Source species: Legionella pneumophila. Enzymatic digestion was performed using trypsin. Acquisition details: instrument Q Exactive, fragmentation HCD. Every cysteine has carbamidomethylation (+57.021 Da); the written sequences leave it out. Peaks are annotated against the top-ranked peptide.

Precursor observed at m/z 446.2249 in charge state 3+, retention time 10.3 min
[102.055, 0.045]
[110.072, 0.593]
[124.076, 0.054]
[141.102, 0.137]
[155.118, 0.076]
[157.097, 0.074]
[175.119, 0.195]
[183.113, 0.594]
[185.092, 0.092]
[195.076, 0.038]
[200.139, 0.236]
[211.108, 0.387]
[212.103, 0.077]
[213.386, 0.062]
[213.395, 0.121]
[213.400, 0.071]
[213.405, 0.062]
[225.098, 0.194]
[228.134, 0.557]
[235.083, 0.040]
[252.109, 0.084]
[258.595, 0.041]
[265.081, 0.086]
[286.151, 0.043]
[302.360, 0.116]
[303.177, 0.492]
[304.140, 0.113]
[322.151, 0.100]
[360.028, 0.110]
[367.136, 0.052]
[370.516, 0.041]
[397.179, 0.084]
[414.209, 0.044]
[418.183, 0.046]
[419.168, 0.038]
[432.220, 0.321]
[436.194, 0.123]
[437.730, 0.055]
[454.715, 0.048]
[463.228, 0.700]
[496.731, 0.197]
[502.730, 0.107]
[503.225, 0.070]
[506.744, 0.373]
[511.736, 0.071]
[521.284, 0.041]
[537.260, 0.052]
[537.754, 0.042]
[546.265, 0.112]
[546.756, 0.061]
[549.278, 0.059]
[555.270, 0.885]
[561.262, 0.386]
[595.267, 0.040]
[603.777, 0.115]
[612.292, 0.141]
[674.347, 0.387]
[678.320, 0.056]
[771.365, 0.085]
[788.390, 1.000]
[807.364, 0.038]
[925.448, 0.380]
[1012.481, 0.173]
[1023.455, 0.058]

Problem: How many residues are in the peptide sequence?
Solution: The peptide has 11 residues.

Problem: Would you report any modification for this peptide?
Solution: Nope.

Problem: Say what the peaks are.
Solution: 175.12 is y(1), 303.18 is y(2), 432.22 is y(3), 561.26 is y(4), 674.35 is y(5), 788.39 is y(6), 925.45 is y(7), 463.23 is y(7)^2+, 1012.48 is y(8), 506.74 is y(8)^2+, 555.27 is y(9)^2+, 370.52 is y(9)^3+, 612.29 is y(10)^2+, 228.13 is b(2), 549.28 is b(5), 286.15 is y(2)-17, 414.21 is y(3)-18, 771.37 is y(6)-17, 454.72 is y(7)-17^2+, 546.27 is y(9)-18^2+, 546.76 is y(9)-17^2+, 603.78 is y(10)-17^2+, 211.11 is b(2)-17, 200.14 is a(2), 521.28 is a(5), 157.10 is internal PS-28, 185.09 is internal PS, 212.10 is internal NP, 225.10 is internal SH, 252.11 is internal HN, 304.14 is internal PSH-18, 322.15 is internal PSH, 436.19 is internal NPSH, 678.32 is internal PSHNLE, 102.06 is immonium E, 110.07 is immonium H

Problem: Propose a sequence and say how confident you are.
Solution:
1) INPSHNLEEQR (99%)